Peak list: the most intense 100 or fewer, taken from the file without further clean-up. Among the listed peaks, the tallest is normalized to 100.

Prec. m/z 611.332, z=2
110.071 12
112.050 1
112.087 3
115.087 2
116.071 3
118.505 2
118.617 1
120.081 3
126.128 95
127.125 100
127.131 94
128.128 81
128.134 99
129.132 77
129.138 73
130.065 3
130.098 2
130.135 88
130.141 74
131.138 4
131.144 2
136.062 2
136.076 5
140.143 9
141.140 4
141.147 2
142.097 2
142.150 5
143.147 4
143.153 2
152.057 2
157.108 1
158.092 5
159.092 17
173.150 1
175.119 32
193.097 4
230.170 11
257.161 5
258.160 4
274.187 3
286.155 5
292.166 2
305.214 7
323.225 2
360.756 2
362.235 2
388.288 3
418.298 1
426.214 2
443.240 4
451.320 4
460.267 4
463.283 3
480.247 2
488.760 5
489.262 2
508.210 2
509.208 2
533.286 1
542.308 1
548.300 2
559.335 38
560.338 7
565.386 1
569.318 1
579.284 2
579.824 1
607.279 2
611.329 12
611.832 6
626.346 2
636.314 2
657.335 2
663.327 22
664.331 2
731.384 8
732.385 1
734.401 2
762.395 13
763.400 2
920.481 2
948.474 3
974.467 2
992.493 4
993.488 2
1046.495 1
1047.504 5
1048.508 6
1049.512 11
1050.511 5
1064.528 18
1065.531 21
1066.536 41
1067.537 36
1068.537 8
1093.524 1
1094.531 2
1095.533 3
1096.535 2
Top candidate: (tmtpro)-GEGDVWVR
Probability: 99%
PTMs: a TMTpro tag on the N-terminus
Chemical formula: C48[13C]7H85N13[15N]2O16
Explained intensity: 77%
Cleavages seen: 7 of 7
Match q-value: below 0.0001
Organism: Homo sapiens
Precursor neutral mass: 1220.649 Da
Residues the ladder does not order: none
Peak assignments: imm R-NH3 at 112.09, reporter at 126.13, reporter at 127.13, reporter at 127.13, reporter at 128.13, reporter at 128.13, reporter at 129.13, reporter at 129.14, reporter at 130.14, reporter at 130.14, reporter at 131.14, reporter at 131.14, y1-H2O at 157.11, y1-NH3 at 158.09, imm W at 159.09, y1 at 175.12, y2-NH3 at 257.16, y2 at 274.19, intact tag at 305.21, b1 at 362.24, y3-NH3 at 443.24, y3 at 460.27, a2 at 463.28, y4-NH3 at 542.31, b3 at 548.30, y4 at 559.34, y4 iso1 at 560.34, precursor++ at 611.33, precursor++ iso1 at 611.83, y5-NH3 at 657.34, b4 at 663.33, b4 iso1 at 664.33, y6 at 731.38, y6 iso1 at 732.39, a5 at 734.40, b5 at 762.40, b5 iso1 at 763.40, a6 at 920.48, b6 at 948.47

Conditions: Taxonomy: Homo sapiens. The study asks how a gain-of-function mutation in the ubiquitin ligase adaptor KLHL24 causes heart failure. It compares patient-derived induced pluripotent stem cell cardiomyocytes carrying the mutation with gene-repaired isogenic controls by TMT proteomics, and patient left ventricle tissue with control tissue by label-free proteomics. Protease used: trypsin. MS2 spectra: HCD, acquired on Orbitrap Exploris 480.